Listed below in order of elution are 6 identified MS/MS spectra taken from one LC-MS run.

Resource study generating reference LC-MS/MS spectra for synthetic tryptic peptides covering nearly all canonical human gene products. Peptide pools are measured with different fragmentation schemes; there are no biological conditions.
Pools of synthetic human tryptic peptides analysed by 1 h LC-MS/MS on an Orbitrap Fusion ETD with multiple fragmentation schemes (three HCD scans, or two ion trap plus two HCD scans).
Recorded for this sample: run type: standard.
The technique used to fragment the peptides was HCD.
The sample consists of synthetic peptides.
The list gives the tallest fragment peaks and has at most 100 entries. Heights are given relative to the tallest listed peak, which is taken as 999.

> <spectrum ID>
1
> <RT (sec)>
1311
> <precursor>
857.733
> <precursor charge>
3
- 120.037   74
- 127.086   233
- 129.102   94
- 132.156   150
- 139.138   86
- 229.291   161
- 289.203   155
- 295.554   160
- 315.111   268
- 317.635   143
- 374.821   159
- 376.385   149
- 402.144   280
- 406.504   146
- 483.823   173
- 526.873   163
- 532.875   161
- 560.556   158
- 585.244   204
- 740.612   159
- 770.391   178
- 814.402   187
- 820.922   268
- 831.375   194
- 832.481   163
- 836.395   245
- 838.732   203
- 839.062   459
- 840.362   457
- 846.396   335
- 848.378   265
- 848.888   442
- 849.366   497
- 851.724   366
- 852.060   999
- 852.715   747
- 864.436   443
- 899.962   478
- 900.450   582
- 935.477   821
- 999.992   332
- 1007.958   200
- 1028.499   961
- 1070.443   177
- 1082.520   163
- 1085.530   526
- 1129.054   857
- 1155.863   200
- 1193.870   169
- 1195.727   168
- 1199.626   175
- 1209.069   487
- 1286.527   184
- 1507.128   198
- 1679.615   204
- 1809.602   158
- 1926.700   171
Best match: GPC(cam)SNGEAASTSRPLETQGNPTSPR
Match probability: 90%
Assignments: 770.391 y14²⁺, 820.922 y15²⁺, 864.436 y16²⁺, 899.962 y17²⁺, 935.477 y18²⁺, 999.992 y19²⁺, 1028.499 y20²⁺, 1085.530 y21²⁺, 1129.054 y22²⁺, 1209.069 y23²⁺, 838.732 y24³⁺, 315.111 b3, 402.144 b4, 1007.958 b20²⁺, 849.366 b17-H2O²⁺, 127.086 a2, 851.724 prec-H2O³⁺, 852.060 prec-NH3³⁺, 839.062 y24³⁺ iso1

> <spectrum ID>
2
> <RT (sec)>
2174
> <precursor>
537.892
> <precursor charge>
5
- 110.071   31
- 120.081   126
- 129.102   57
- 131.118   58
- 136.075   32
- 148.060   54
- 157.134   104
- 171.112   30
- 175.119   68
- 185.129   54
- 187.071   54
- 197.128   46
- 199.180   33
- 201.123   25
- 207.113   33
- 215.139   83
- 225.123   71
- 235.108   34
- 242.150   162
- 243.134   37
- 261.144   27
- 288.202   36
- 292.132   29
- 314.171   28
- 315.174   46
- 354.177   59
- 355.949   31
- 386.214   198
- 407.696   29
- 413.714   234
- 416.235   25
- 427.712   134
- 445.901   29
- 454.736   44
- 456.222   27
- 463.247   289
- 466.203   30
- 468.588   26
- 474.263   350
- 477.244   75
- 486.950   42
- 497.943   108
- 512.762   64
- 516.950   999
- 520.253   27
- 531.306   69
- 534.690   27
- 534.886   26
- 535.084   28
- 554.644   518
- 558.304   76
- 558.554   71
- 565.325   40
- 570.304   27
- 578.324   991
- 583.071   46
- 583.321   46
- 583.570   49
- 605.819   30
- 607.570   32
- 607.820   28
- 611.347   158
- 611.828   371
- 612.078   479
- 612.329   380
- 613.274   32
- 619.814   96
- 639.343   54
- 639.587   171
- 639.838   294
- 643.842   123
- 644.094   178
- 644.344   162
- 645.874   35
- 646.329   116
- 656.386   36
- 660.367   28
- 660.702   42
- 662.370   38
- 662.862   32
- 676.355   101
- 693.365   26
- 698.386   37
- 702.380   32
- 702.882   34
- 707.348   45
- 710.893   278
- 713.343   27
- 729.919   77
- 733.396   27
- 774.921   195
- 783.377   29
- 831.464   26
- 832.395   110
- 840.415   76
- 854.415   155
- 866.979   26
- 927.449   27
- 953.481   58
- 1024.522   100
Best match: LQDVHNFVALGAPLAPRDAGSQRPR
Match probability: 99%
Assignments: 175.119 y1, 386.214 y7²⁺, 570.304 y10²⁺, 605.819 y11²⁺, 662.370 y12²⁺, 710.893 y13²⁺, 474.263 y13³⁺, 497.943 y14³⁺, 774.921 y15²⁺, 516.950 y15³⁺, 831.464 y16²⁺, 554.644 y16³⁺, 866.979 y17²⁺, 578.324 y17³⁺, 611.347 y18³⁺, 660.367 y19³⁺, 698.386 y20³⁺, 242.150 b2, 707.348 b6, 354.177 b6²⁺, 854.415 b7, 427.712 b7²⁺, 953.481 b8, 477.244 b8²⁺, 1024.522 b9, 512.762 b9²⁺, 702.380 y13-NH3²⁺, 225.123 b2-NH3, 157.134 internal AL-CO, 171.112 internal VA, 185.129 internal AL, 187.071 internal DA, 466.203 internal DVHN, 110.071 imm(H), 120.081 imm(F), 660.702 y19³⁺ iso1, 702.882 y13-NH3²⁺ iso1

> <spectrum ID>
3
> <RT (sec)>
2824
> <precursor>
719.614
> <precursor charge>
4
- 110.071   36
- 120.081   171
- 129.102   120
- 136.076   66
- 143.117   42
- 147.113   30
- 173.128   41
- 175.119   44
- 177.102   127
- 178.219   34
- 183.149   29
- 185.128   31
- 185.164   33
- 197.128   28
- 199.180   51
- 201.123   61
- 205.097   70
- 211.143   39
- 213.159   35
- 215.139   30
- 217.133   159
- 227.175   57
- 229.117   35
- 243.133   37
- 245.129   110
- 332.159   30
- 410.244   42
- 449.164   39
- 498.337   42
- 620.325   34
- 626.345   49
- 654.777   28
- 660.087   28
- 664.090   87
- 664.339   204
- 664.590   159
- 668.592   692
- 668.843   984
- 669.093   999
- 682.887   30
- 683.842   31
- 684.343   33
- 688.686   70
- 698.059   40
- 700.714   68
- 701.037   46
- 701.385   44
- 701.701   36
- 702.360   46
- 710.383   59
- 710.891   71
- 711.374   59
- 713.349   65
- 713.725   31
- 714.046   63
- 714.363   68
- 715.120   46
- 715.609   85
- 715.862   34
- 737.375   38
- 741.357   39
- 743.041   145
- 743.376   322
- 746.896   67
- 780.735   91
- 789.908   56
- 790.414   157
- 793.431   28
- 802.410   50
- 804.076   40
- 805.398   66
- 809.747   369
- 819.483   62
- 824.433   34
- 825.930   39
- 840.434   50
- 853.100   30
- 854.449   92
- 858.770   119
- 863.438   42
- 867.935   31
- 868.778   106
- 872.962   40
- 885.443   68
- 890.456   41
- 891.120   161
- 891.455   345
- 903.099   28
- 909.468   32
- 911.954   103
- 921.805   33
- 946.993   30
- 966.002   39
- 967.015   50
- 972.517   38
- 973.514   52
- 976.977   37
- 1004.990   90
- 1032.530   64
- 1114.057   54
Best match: GFPFSIYGNLAVKDC(cam)C(cam)INPHSPLIR
Match probability: 99%
Assignments: 175.119 y1, 498.337 y4, 819.483 y7, 410.244 y7²⁺, 683.842 y11²⁺, 741.357 y12²⁺, 805.398 y13²⁺, 890.456 y15²⁺, 946.993 y16²⁺, 1032.530 y18²⁺, 688.686 y18³⁺, 1114.057 y19²⁺, 743.041 y19³⁺, 780.735 y20³⁺, 809.747 y21³⁺, 858.770 y22³⁺, 891.120 y23³⁺, 668.592 y23⁴⁺, 205.097 b2, 177.102 a2, 332.159 internal PFS, 110.071 imm(H), 120.081 imm(F), 136.076 imm(Y), 668.843 y23⁴⁺ iso1, 669.093 y23⁴⁺ iso2, 684.343 y11²⁺ iso1, 743.376 y19³⁺ iso1, 891.455 y23³⁺ iso1

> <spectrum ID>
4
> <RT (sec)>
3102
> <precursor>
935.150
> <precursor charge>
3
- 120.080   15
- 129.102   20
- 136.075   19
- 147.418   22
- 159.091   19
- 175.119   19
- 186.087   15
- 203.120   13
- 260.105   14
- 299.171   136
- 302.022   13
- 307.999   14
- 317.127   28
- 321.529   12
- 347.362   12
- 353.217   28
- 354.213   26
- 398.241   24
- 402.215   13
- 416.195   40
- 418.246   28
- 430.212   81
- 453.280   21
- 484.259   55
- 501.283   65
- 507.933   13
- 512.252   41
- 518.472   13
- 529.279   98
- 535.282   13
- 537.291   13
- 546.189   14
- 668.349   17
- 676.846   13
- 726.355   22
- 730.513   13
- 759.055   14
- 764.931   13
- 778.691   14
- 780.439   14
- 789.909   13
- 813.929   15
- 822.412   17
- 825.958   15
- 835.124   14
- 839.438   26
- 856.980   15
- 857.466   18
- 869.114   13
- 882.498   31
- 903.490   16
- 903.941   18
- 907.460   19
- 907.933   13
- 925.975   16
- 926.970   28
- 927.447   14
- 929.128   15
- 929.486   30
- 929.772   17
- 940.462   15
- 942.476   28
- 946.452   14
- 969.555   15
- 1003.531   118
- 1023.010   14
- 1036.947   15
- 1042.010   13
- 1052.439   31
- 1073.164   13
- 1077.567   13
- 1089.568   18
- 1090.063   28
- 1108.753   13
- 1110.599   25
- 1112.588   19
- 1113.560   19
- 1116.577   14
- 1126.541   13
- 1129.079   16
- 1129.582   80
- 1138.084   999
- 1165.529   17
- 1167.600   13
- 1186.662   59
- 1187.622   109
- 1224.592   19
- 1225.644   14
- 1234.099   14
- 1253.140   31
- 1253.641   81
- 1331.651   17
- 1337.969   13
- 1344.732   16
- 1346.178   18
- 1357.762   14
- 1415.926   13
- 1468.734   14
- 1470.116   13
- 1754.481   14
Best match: LGQMVPGDTRGLWGPQGTLLTWTYR
Match probability: 99%
Assignments: 175.119 y1, 726.355 y5, 839.438 y6, 1110.599 y9, 668.349 y11²⁺, 789.909 y13²⁺, 1003.531 y17²⁺, 1089.568 y19²⁺, 1138.084 y20²⁺, 1187.622 y21²⁺, 1253.140 y22²⁺, 299.171 b3, 430.212 b4, 529.279 b5, 1225.644 b12, 1468.734 b14, 1090.063 b21²⁺, 822.412 y6-NH3, 1129.079 y20-H2O²⁺, 1129.582 y20-NH3²⁺, 512.252 b5-NH3, 402.215 a4, 501.283 a5, 929.486 prec-NH3³⁺, 186.087 internal GQ, 260.105 internal QM, 317.127 internal GQM, 416.195 internal GQMV, 136.075 imm(Y), 159.091 imm(W), 1253.641 y22²⁺ iso1

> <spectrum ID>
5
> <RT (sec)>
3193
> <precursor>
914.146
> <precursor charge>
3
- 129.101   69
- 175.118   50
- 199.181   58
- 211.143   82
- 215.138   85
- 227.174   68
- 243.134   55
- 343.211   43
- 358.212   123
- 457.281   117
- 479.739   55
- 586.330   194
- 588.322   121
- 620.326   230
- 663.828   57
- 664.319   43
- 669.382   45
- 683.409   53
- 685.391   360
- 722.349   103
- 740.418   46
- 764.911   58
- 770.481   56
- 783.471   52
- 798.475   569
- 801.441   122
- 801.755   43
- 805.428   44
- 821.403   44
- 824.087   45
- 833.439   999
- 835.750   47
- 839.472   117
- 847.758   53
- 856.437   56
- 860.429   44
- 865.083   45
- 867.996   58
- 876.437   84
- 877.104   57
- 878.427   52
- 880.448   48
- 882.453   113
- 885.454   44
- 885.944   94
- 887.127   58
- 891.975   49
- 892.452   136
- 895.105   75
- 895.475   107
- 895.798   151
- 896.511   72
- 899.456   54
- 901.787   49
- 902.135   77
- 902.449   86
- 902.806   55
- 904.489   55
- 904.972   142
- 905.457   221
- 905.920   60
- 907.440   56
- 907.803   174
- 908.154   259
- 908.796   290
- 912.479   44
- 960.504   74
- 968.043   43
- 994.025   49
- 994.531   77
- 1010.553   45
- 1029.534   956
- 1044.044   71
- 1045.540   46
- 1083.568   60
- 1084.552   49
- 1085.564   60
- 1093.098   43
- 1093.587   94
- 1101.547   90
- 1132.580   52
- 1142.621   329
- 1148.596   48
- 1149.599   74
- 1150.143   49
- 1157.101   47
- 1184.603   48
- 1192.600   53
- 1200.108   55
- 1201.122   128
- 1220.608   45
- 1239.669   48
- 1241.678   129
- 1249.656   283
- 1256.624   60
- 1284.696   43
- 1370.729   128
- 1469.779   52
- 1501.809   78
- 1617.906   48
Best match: LEPSDIVYLIRSDPLAHVASSSQSR
Match probability: 90%
Assignments: 175.118 y1, 722.349 y7, 821.403 y8, 479.739 y9²⁺, 620.326 y12²⁺, 912.479 y17²⁺, 994.025 y18²⁺, 1201.122 y22²⁺, 1249.656 y23²⁺, 833.439 y23³⁺, 243.134 b2, 1501.809 b13, 891.975 b16²⁺, 960.504 b17²⁺, 1132.580 b21²⁺, 1148.596 y21-H2O²⁺, 1192.600 y22-NH3²⁺, 899.456 b8-H2O, 215.138 a2, 908.154 prec-H2O³⁺, 994.531 y18²⁺ iso1

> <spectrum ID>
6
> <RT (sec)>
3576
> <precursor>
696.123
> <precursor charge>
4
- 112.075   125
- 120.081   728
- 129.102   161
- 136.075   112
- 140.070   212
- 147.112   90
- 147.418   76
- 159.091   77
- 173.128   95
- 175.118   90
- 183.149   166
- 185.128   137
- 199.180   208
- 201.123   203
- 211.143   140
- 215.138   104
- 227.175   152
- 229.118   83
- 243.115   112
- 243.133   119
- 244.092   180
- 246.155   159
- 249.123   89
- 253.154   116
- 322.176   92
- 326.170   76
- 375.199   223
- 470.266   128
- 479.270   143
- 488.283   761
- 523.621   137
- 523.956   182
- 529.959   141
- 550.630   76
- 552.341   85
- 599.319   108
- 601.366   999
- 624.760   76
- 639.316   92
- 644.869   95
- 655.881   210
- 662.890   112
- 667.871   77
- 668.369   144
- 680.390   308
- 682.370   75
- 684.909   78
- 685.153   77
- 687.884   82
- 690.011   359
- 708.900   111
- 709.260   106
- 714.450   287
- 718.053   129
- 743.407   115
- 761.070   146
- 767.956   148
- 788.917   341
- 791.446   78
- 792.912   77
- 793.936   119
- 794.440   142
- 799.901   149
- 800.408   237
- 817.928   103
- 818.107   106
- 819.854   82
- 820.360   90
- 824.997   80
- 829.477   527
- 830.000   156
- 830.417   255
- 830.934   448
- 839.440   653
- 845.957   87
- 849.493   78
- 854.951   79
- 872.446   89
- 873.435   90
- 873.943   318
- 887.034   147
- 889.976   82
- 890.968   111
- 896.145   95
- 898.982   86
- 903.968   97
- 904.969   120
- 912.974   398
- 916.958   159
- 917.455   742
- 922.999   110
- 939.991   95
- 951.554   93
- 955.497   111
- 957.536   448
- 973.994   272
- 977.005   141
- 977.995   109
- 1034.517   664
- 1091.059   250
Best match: PSVHALTLAERLAGC(cam)TFQDIILEAR
Match probability: 99%
Assignments: 175.118 y1, 246.155 y2, 375.199 y3, 488.283 y4, 601.366 y5, 714.450 y6, 829.477 y7, 957.536 y8, 479.270 y8²⁺, 644.869 b12²⁺, 680.390 b13²⁺, 708.900 b14²⁺, 788.917 b15²⁺, 839.440 b16²⁺, 912.974 b17²⁺, 977.005 b18²⁺, 1034.517 b19²⁺, 690.011 b19³⁺, 1091.059 b20²⁺, 830.934 b16-NH3²⁺, 903.968 b17-H2O²⁺, 185.128 internal AL, 199.180 internal II-CO, 201.123 internal DI-CO, 215.138 internal LT, 227.175 internal II, 229.118 internal DI, 243.133 internal LE, 244.092 internal QD, 249.123 internal TF, 120.081 imm(F)